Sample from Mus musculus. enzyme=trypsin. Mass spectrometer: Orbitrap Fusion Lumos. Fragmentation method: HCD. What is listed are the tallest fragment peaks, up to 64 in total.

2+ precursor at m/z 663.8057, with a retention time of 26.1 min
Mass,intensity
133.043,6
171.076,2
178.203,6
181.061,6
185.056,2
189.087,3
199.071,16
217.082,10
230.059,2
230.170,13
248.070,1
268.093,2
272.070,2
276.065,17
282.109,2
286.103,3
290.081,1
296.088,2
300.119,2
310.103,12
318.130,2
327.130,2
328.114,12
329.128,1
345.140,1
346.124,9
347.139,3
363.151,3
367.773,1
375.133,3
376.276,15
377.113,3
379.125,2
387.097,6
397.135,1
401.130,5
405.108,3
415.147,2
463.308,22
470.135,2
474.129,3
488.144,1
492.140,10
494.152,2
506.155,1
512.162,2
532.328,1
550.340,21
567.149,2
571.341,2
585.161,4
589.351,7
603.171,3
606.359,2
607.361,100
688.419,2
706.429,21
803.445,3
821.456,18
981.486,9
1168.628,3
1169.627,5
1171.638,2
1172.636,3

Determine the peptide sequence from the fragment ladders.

A precursor at m/z 663.8057 with charge 2+ means a neutral mass of 1325.597 Da.

y series | from C-terminus | start H2O + H+ (19.018):
y1 376.276: +357.258 = K(+229.16)
y2 463.308: +87.032 = S
y3 550.340: +87.032 = S
y4 607.361: +57.021 = G
y5 706.429: +99.068 = V
y6 821.456: +115.027 = D
y7 981.486: +160.030 = C(+57.02)
Between the last y ion and the whole peptide (MH+): 345.12 = a gap, not read here

b ladder from the N-terminus, baseline proton = 1.007:
b2 217.082: +216.075 = a gap that may be D + T, or E + S (this step gives no order)
b3 346.124: +129.042 = E
b4 506.155: +160.031 = C(+57.02)

The steps fix (216.075 Da)EC[+57.0215]DVGSSK[+229.1629], where a mass stands for residues that they leave open.

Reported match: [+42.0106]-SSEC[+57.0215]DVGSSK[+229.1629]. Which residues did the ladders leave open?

216.075 = [+42.0106]-SS (calculated 216.075)
Its calculated mass is 1325.597 Da, and the precursor gives 1325.597.

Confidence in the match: 0.99
Annotated peaks:
mz,ion
376.276,y1
463.308,y2
550.340,y3
607.361,y4
706.429,y5
821.456,y6
981.486,y7
217.082,b2
346.124,b3
506.155,b4
532.328,y3-H2O
589.351,y4-H2O
688.419,y5-H2O
803.445,y6-H2O
199.071,b2-H2O
328.114,b3-H2O
488.144,b4-H2O
603.171,b5-H2O
189.087,a2
318.130,a3
248.070,int C[+57.0215]D-CO
272.070,int EC[+57.0215]-H2O
276.065,int C[+57.0215]D
290.081,int EC[+57.0215]
375.133,int C[+57.0215]DV
377.113,int SEC[+57.0215]
387.097,int EC[+57.0215]D-H2O
405.108,int EC[+57.0215]D
492.140,int SEC[+57.0215]D
133.043,imm. C(cam)
230.170,whole tag